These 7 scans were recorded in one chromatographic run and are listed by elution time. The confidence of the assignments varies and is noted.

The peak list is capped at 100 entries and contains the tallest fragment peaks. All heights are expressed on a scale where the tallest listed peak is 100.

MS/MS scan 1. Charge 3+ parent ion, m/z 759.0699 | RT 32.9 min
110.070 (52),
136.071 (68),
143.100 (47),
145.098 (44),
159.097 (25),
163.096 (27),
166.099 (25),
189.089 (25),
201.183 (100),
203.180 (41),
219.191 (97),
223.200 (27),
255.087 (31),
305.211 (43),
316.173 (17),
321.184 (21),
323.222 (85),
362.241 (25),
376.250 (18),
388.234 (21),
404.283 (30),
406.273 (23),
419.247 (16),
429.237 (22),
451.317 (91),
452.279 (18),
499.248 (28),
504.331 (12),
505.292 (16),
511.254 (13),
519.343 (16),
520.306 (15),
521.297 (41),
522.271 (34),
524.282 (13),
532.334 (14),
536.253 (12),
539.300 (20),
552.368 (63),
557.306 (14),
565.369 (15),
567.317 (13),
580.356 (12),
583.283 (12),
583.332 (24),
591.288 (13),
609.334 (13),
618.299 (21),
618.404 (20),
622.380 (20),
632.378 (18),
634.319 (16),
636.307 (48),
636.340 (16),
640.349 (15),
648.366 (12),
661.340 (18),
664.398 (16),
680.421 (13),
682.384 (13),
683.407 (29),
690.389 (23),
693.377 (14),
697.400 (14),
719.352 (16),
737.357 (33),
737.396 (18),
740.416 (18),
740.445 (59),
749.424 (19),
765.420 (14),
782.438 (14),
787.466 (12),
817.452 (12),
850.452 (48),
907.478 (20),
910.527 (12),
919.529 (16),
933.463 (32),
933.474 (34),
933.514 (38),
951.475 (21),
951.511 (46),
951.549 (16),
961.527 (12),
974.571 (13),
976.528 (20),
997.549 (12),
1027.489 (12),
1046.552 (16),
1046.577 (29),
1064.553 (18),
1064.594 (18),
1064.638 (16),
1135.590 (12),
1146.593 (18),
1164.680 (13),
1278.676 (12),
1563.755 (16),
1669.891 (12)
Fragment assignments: 305.211 whole tag | 429.237 int TIVD | 451.317 y1 | 521.297 b2 | 552.368 y2 | 618.299 b3-H2O | 636.307 b3 | 683.407 y3 | 719.352 b4-H2O | 737.357 b4 | 740.416 y4 | 850.452 b5 | 910.527 y6 | 933.474 b6-H2O | 951.511 b6 | 997.549 y7 | 1046.577 b7-H2O | 1064.594 b7 | 1278.676 b9
Leading candidate: [+304.2054]-TN[+0.9840]N[+0.9840]TLTIVDSGIGMTK[+304.2054]
How sure: very high, 98%
Mass error: -15.8 ppm

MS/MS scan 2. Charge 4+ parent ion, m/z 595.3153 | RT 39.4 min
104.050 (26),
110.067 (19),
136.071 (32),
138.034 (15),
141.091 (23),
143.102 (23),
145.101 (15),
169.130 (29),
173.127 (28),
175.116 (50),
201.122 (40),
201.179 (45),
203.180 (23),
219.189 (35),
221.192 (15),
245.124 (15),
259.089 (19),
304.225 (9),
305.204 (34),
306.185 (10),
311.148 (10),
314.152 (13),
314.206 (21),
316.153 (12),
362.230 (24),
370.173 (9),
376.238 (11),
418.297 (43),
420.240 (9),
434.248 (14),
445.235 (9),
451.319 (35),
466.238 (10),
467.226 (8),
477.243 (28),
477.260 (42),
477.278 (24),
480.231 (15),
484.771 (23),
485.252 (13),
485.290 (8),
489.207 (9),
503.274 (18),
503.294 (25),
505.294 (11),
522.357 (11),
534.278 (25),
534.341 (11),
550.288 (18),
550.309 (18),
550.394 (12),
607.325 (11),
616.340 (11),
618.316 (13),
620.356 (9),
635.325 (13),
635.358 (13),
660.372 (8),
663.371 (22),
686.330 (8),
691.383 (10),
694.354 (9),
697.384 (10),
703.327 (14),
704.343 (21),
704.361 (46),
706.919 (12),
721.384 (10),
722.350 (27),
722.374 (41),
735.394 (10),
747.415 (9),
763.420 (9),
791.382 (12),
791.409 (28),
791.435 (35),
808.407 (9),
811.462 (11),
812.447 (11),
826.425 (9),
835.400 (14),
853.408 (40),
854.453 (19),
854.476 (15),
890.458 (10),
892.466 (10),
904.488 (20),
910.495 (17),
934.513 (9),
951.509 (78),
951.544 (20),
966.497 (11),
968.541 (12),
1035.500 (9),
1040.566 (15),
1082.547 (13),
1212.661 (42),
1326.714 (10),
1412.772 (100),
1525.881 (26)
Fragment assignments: 104.050 imm. M | 175.116 y1 | 245.124 y2-NH3 | 314.206 int ISL | 362.230 b1 | 466.238 int PPRD | 477.260 b2 | 484.771 y8++ | 485.290 y4-H2O | 503.294 y4 | 534.278 b3 | 550.288 y9++ | 618.316 y5 | 635.325 b4 | 663.371 y11++ | 704.343 b5-H2O | 722.350 b5 | 763.420 y13++ | 835.400 b6-H2O | 853.408 b6 | 854.453 y7-NH3 | 951.509 y17++ | 966.497 b7 | 968.541 y8 | 1035.500 b8-H2O | 1082.547 y9-NH3 | 1212.661 y10 | 1412.772 y12 | 1525.881 y13
Leading candidate: [+304.2054]-GN[+0.9840]GTSMISLIMPPRDQISR
How sure: very high, 99%
Mass error: -3.3 ppm

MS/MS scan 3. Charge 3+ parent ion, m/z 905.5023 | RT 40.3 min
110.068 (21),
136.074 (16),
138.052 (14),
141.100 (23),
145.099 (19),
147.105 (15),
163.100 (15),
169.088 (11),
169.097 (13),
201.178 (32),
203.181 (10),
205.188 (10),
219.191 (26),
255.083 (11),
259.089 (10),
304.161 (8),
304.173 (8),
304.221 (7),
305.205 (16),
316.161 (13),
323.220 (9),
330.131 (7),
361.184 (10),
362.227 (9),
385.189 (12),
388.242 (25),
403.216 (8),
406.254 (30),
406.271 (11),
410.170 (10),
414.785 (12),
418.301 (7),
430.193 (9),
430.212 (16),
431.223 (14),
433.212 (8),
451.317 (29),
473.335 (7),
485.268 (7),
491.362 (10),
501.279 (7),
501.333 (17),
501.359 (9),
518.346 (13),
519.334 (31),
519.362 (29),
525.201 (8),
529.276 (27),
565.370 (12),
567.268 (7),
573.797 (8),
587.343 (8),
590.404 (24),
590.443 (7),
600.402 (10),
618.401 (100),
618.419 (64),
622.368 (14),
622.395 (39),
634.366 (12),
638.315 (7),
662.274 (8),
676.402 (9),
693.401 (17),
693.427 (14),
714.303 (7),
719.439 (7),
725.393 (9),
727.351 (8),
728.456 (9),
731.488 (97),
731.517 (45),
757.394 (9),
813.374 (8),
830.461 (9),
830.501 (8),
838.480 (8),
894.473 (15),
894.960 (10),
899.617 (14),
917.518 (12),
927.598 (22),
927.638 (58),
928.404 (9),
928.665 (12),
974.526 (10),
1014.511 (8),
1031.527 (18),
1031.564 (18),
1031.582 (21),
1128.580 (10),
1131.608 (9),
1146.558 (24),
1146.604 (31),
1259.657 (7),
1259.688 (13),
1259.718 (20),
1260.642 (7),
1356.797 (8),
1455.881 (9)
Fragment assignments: 361.184 int FNV | 406.254 b1 | 451.317 y1 | 501.333 b2-H2O | 519.334 b2 | 529.276 int PAFNV | 565.370 y2 | 573.797 y9++ | 600.402 b3-H2O | 618.419 b3 | 676.402 y4-NH3 | 693.427 y4 | 731.488 b4 | 894.473 y15++ | 917.518 y6 | 974.526 y7 | 1014.511 y8-NH3 | 1031.564 y8 | 1128.580 y9-H2O | 1146.558 y9 | 1259.657 y10 | 1356.797 b10 | 1455.881 b11
Leading candidate: [+304.2054]-TLVLPVPAFNVIN[+0.9840]GGSHAGNK[+304.2054]
How sure: very high, 98%
Mass error: -19.4 ppm
From protein: phosphopyruvate hydratase (Ahy_B05g074162, A0A444YY24)

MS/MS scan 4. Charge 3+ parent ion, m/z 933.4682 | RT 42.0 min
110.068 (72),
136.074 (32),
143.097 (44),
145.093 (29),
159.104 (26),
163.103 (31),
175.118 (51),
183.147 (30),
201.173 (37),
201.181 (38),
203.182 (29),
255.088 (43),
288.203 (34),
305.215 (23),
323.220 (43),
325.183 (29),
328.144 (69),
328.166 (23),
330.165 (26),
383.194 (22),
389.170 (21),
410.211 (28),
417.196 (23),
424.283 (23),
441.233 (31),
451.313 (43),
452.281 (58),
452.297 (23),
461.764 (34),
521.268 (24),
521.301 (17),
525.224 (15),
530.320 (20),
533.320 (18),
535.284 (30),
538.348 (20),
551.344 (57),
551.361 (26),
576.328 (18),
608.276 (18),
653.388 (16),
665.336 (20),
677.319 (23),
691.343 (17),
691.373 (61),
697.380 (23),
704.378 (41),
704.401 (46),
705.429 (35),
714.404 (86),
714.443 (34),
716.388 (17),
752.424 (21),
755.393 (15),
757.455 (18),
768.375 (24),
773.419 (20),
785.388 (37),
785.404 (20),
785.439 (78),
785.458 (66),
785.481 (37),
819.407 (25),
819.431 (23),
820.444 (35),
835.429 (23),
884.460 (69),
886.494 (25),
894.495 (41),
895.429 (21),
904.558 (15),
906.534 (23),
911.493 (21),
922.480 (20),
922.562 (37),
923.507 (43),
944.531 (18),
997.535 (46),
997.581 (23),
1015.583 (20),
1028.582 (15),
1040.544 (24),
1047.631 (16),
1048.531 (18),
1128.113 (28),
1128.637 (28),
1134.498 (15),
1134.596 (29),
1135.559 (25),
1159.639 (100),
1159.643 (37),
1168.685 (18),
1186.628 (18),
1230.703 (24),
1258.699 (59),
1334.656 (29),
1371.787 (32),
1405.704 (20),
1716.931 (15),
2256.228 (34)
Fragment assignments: 136.074 imm. Y | 175.118 y1 | 288.203 y2 | 305.215 whole tag | 330.165 int SIE | 410.211 y7++ | 417.196 int SSIE | 424.283 a1 | 452.281 b1 | 461.764 b5++ | 530.320 y4 | 535.284 b6++ | 551.344 b2 | 697.380 b9++ | 704.401 y6 | 714.404 b3 | 757.455 a4 | 785.458 b4 | 819.431 y7 | 1334.656 y12 | 1405.704 y13
Leading candidate: [+304.2054]-FVYAHFPINASISNNN[+0.9840]SSIEIR
How sure: high, 90%
Mass error: -18.4 ppm

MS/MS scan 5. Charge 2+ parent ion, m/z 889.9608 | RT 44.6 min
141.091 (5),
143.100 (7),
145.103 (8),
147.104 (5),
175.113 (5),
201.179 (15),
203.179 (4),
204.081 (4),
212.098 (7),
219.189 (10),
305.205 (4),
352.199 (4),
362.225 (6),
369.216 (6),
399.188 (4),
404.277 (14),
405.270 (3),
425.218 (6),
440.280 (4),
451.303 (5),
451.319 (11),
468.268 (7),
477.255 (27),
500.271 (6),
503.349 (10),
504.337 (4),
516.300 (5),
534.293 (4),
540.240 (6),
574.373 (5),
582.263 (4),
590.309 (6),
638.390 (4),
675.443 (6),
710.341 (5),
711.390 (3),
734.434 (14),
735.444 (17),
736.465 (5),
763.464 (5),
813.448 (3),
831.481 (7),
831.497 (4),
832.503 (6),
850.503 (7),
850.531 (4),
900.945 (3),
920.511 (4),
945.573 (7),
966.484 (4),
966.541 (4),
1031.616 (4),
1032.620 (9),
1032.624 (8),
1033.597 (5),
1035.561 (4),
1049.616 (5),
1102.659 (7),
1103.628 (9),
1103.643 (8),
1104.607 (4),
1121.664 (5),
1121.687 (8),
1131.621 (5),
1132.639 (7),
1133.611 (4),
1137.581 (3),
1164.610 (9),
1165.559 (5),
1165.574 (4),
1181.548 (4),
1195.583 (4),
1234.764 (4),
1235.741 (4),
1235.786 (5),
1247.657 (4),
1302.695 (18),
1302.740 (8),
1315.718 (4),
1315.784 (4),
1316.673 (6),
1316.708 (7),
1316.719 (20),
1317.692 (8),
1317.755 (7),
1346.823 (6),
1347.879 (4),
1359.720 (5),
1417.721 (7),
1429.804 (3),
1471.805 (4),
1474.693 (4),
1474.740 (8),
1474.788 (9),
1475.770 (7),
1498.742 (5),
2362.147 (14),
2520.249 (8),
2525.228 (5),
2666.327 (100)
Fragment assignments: 352.199 y3-NH3 | 477.255 b2 | 500.271 y4 | 534.293 b3 | 966.484 b7 | 1302.695 y12 | 1417.721 y13
Leading candidate: [+304.2054]-GN[+0.9840]GTSMISLIMPPR
How sure: very low, 35%
Could also be: something else, moderate, 65%

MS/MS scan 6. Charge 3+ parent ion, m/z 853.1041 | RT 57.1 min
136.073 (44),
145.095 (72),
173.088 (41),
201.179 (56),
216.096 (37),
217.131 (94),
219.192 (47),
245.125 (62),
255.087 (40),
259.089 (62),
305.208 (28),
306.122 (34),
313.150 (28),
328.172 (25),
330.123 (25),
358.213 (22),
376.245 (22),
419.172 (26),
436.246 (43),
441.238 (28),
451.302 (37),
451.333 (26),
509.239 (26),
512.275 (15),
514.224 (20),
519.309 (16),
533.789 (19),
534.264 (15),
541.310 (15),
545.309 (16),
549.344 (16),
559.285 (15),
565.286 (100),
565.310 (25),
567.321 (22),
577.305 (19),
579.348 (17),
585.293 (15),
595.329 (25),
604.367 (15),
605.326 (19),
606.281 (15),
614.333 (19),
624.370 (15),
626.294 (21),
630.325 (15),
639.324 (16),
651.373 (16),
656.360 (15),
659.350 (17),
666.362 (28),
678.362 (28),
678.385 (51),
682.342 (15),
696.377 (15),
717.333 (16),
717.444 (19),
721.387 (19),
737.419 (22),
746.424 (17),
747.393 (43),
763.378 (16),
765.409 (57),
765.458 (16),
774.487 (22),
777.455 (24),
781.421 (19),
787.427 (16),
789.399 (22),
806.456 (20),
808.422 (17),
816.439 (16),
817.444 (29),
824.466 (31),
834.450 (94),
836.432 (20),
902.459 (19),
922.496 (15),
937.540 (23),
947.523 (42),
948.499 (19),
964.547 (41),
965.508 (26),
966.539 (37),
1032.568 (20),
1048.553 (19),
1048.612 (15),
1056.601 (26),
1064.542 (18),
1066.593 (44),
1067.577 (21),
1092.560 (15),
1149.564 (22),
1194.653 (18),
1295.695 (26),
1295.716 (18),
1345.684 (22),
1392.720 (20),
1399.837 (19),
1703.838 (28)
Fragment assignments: 436.246 b1 | 565.286 b2 | 678.385 b3 | 737.419 a4 | 747.393 b4-H2O | 765.409 b4 | 947.523 b6-H2O | 948.499 y9 | 1048.553 b7-H2O | 1066.593 b7 | 1194.653 b8 | 1295.695 b9 | 1345.684 y13-H2O | 1392.720 b10-NH3
Leading candidate: [+304.2054]-MELSSLTQTNISLPFITATAD
How sure: high, 85%
Could also be: something else, very low, 15%
Mass error: -15.4 ppm

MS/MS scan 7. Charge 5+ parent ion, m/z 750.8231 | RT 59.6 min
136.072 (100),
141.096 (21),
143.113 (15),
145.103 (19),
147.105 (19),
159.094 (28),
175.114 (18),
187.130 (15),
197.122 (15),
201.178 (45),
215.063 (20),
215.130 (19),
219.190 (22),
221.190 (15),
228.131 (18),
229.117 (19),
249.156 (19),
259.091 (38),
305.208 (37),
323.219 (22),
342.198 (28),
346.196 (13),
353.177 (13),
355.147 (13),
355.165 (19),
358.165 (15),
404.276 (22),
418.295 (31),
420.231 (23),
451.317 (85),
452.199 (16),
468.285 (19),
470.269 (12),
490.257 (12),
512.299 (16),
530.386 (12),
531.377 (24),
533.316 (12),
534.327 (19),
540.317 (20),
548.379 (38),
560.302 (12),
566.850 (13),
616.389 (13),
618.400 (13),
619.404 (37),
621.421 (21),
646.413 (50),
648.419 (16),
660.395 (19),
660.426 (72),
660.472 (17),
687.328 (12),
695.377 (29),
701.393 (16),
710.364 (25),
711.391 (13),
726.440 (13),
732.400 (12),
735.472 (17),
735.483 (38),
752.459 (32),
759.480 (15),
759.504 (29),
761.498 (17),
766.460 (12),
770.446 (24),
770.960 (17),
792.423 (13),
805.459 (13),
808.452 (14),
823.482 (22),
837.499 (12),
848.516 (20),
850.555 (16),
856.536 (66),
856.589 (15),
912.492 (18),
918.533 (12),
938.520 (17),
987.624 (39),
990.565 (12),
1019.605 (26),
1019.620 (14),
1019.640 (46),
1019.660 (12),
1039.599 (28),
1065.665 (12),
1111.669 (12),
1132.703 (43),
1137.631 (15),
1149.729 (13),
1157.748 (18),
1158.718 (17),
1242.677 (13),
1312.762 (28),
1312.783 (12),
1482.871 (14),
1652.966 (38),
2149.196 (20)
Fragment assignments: 418.295 b1 | 531.377 b2 | 660.426 b3 | 735.483 y3 | 770.446 y11++ | 856.536 b5 | 1019.605 b6 | 1039.599 y16++ | 1132.703 b7 | 1312.762 y8 | 1482.871 y10 | 1652.966 y12 | 2149.196 y17
Leading candidate: [+304.2054]-LLEPVYLVEIQAPEQALGGIYSVLN[+0.9840]QK[+304.2054]R
How sure: high, 85%
Could also be: something else, very low, 15%
Mass error: -11.7 ppm

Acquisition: Source species: Arachis hypogaea. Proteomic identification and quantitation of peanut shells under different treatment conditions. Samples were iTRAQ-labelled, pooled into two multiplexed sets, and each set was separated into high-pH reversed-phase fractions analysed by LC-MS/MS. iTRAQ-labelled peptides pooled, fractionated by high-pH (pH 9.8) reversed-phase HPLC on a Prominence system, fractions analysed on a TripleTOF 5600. Digestion was done with trypsin. Mass spectrometer used: TripleTOF 5600.